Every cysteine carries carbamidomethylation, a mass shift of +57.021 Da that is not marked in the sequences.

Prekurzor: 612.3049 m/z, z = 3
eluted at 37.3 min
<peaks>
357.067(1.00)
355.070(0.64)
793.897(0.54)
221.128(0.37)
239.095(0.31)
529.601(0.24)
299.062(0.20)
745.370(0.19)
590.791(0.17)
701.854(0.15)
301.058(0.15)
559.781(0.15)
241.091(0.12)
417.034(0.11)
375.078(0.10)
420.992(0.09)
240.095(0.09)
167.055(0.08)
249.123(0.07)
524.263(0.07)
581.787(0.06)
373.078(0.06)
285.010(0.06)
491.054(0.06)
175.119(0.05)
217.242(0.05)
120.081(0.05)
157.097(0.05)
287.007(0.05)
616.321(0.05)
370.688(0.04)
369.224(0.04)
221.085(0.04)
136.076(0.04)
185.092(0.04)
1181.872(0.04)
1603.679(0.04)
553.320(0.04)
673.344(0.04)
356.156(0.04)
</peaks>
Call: TFPSGNIASSSSSSRPPR
Conf.: 99%
Molecular formula: C76H123N25O28; Mass error: -2.2 ppm; Intensity explained: 35%; Source protein: Golgi apparatus membrane protein TVP23 (A0A0F7SRS7); Precursor neutral mass: 1833.893 Da
Marked peaks:
<peaks>
357.067(1.00) <n/a>
355.070(0.64) <n/a>
793.897(0.54) <y16(2+)>
221.128(0.37) <a2>
239.095(0.31) <n/a>
529.601(0.24) <y16(3+)>
299.062(0.20) <n/a>
745.370(0.19) <y15(2+)>
590.791(0.17) <n/a>
701.854(0.15) <y14(2+)>
301.058(0.15) <n/a>
559.781(0.15) <y11(2+)>
241.091(0.12) <n/a>
417.034(0.11) <n/a>
375.078(0.10) <n/a>
420.992(0.09) <n/a>
240.095(0.09) <n/a>
167.055(0.08) <n/a>
249.123(0.07) <b2>
524.263(0.07) <y10(2+)>
581.787(0.06) <n/a>
373.078(0.06) <n/a>
285.010(0.06) <n/a>
491.054(0.06) <n/a>
175.119(0.05) <y1>
217.242(0.05) <n/a>
120.081(0.05) <immonium F>
157.097(0.05) <n/a>
287.007(0.05) <n/a>
616.321(0.05) <y12(2+)>
370.688(0.04) <n/a>
369.224(0.04) <y3>
221.085(0.04) <n/a>
136.076(0.04) <n/a>
185.092(0.04) <n/a>
1181.872(0.04) <n/a>
1603.679(0.04) <n/a>
553.320(0.04) <n/a>
673.344(0.04) <y13(2+)>
356.156(0.04) <internal PSGN>
</peaks>

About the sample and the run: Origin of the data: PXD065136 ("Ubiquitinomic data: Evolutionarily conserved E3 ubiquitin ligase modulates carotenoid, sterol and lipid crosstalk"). Sample origin: Phaffia rhodozyma. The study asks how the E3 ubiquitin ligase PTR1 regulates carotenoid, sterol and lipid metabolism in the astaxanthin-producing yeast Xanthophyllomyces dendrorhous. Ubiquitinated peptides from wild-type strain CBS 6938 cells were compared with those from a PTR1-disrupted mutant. Recorded for this sample: strain: CBS 6938; material: cells; time: 12 h culture; extract: K-ε-GG ubiquitin remnant peptide enrichment. The protease used was trypsin. The peptide ions were fragmented by HCD; the mass spectrometer was Q Exactive HF-X.